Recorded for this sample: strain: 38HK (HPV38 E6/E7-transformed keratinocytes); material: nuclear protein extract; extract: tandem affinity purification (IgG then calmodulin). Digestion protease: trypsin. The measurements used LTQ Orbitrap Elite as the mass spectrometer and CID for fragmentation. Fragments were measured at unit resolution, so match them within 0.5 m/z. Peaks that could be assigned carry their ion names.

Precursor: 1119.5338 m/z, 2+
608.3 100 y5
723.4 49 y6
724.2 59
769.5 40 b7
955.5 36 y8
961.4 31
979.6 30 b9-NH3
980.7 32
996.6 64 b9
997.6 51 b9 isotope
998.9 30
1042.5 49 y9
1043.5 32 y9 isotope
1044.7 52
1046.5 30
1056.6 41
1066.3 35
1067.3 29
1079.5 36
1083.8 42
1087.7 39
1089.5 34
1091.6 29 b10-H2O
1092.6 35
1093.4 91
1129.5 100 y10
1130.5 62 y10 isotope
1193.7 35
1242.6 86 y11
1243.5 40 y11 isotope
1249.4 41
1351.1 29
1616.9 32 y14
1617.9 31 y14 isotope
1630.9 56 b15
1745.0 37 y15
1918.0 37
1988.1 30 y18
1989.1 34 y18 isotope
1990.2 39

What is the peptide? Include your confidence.
HLATAQFNLLSSTMDQMSSR [near certain, 99%]

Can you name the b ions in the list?
b7, b9 and b15.